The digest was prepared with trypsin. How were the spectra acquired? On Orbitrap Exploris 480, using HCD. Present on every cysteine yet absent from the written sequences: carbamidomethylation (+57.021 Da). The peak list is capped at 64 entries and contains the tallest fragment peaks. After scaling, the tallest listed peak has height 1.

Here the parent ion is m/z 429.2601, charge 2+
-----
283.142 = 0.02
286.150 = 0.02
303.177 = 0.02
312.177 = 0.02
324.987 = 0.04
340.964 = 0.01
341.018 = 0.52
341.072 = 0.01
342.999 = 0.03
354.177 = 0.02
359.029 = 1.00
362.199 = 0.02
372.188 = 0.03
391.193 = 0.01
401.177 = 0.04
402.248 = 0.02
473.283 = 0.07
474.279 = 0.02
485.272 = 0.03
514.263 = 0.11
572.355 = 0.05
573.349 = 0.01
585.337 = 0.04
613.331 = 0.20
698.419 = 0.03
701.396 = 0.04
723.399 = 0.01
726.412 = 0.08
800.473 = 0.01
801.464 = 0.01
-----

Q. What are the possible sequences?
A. REDIVLL
Certainty: very high, 99%

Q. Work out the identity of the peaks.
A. {"y_5": 572.355, "y_6": 701.396, "b_2": 286.150, "b_3": 401.177, "b_4": 514.263, "b_5": 613.331, "b_6": 726.412, "a_5": 585.337, "a_6": 698.419}

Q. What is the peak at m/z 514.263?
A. m/z 514.263 is labelled b_4, which refers to the first 4 residues (REDI), charge 1+.

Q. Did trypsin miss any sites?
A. The number of missed sites is 1: after R1.

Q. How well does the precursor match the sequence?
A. We calculate m/z 429.2582, so the error is +4.5 ppm.

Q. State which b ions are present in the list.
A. b2, b3, b4, b5 and b6.